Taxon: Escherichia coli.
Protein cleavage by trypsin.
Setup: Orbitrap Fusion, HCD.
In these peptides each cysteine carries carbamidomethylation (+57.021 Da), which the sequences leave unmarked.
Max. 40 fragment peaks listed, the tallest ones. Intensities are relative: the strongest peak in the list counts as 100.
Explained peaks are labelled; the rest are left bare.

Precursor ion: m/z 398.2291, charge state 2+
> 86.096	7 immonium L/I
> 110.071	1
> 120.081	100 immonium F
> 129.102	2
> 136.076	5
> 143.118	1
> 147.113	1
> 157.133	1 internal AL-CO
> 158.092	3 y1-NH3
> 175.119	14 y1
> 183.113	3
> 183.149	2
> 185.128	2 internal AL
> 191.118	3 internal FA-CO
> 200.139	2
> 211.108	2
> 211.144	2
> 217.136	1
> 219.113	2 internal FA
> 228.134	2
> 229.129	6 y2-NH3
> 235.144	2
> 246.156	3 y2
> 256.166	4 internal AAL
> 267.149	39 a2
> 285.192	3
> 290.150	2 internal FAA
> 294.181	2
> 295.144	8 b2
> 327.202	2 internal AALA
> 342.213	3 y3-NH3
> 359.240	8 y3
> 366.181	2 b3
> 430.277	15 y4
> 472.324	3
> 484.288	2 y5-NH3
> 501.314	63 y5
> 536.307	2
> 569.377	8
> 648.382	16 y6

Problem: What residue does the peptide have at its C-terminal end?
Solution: Arginine, symbol R.

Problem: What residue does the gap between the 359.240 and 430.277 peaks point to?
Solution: Gap: 71.037 | Match: alanine (A) | Residue mass: 71.037

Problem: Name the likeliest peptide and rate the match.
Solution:
  FFAALAR (confidence 99%)

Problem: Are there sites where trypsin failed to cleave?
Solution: No.

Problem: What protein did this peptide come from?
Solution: Bifunctional aspartokinase/homoserine dehydrogenase 1 (thrA, P00561), residues 416 to 422.

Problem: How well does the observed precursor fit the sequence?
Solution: The error is -0.3 ppm, given a calculated m/z of 398.2292.